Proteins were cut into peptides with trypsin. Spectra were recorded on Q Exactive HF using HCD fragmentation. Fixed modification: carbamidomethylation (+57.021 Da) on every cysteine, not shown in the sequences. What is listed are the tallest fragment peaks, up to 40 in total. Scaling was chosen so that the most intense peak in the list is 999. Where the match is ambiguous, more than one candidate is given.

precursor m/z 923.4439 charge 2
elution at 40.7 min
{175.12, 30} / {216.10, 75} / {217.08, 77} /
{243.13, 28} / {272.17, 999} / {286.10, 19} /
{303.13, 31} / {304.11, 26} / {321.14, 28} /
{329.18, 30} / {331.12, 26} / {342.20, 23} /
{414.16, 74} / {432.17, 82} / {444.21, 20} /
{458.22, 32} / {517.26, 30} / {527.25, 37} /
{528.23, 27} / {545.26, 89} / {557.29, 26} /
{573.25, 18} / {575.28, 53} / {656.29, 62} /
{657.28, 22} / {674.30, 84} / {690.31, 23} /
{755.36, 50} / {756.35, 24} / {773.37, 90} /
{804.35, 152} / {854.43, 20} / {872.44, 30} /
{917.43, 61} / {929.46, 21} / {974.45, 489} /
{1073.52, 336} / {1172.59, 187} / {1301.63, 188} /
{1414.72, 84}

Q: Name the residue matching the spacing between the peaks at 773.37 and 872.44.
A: Difference 99.07, in line with valine (V) (residue mass 99.07).

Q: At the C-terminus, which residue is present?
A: The residue is arginine (R).

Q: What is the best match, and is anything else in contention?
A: {"TDSQLEVVGINDTSDPR": "99%"}

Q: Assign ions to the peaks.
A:
175.12	y(1)
216.10	int. SQ
217.08	b(2)
243.13	int. LE
272.17	y(2)
286.10	b(3)-H2O
304.11	b(3)
329.18	int. SQL
331.12	int. DSQ
342.20	int. LEV
414.16	b(4)-H2O
432.17	b(4)
444.21	int. DSQL
458.22	int. SQLE
517.26	a(5)
527.25	b(5)-H2O
528.23	b(5)-NH3
545.26	b(5)
575.28	y(5)
656.29	b(6)-H2O
657.28	b(6)-NH3
674.30	b(6)
690.31	y(6)
755.36	b(7)-H2O
773.37	b(7)
804.35	y(7)
854.43	b(8)-H2O
872.44	b(8)
917.43	y(8)
929.46	b(9)
974.45	y(9)
1073.52	y(10)
1172.59	y(11)
1301.63	y(12)
1414.72	y(13)

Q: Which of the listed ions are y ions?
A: y1, y2, y5, y6, y7, y8, y9, y10, y11, y12 and y13.

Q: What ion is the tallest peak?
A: The signal at m/z 272.17 corresponds to y(2), namely the last 2 residues (PR), charge 1+.

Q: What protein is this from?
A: Glyceraldehyde-3-phosphate dehydrogenase 2 (gap2, P80505), residues 24 to 40.

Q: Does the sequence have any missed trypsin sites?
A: No missed sites.